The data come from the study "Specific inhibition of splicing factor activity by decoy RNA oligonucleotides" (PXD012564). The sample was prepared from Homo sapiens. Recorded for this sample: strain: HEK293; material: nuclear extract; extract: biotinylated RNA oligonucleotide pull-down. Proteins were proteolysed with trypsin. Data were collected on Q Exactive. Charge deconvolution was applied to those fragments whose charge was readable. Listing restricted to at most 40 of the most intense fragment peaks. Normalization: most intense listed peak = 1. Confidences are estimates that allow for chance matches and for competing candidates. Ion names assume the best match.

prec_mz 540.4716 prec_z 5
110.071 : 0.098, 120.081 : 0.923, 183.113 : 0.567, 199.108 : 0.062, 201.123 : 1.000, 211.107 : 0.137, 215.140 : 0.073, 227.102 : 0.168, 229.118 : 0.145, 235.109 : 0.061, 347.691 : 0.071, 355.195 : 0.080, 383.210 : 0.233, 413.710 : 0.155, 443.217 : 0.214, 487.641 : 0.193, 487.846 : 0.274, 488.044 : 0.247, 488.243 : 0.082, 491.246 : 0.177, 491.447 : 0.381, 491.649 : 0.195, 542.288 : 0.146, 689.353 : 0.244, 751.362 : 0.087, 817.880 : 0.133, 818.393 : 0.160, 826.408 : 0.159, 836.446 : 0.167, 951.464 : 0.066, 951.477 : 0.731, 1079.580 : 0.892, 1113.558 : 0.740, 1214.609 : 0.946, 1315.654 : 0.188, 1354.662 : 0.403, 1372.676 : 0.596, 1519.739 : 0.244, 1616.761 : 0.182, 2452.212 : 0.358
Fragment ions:
ion	m/z
a2	201.123
y10	1214.609
imm F	120.081
y9	1113.558
y12	1372.676
y12-H2O	1354.662
y22-H2O	2452.212
y13	1519.739
y5	689.353
y3	443.217
y11	1315.654
y14-H2O	1616.761
int(PE)	227.102
y6	826.408
y6^2	413.710
y4	542.288
b2	229.118
b2-H2O	211.107
imm H	110.071
int(PEK)	355.195
int(PE-CO)	199.108
Call: EVPEKLPEAADFGTTSSLHFVHMR, probability 90%
PTMs: none
Chemical formula: C120H184N32O37S
Calculated mass: 2697.3221 Da
Error: -0.2 ppm
Share of listed intensity explained: 60%
Backbone bonds with an ion: 10 of 23
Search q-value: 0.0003